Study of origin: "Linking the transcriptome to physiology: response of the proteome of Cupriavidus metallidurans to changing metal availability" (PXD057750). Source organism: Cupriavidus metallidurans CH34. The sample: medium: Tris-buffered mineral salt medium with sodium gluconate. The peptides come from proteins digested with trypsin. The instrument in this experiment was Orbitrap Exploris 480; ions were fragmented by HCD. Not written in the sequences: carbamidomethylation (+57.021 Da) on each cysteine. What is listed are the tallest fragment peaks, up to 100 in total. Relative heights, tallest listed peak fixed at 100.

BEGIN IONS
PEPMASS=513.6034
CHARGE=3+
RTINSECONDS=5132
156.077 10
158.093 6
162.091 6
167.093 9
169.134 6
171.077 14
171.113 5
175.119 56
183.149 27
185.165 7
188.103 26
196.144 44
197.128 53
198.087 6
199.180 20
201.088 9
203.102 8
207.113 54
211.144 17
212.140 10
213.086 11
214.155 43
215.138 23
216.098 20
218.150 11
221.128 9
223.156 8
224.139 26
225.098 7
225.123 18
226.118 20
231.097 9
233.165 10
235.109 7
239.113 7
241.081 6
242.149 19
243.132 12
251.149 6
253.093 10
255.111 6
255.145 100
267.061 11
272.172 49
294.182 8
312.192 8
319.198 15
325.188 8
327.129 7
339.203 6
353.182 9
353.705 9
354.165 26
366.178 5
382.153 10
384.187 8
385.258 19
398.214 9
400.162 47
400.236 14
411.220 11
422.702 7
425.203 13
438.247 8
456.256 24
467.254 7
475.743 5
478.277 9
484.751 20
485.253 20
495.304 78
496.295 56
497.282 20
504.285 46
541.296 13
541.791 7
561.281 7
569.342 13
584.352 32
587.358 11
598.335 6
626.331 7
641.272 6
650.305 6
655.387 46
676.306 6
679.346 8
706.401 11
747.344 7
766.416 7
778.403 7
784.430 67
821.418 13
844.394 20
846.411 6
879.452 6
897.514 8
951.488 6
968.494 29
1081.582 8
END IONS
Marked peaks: 218.150 [y2] | 319.198 [y3] | 456.256 [y4] | 569.342 [y5] | 706.401 [y6] | 353.705 [y6++] | 821.418 [y7] | 411.220 [y7++] | 968.494 [y8] | 484.751 [y8++] | 1081.582 [y9] | 541.296 [y9++] | 216.098 [b2] | 438.247 [y4-H2O] | 475.743 [y8-H2O++] | 198.087 [b2-H2O] | 327.129 [b3-H2O] | 188.103 [a2] | 485.253 [y8++ 13C]
Proposed peptide: NTEIIFDHIHTAK
Est. probability: 0.90
Modified residues: none
Mass error: -0.3 ppm
Matched intensity: 16%
Backbone bonds with an ion: 9 of 12
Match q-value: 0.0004
Species: Cupriavidus metallidurans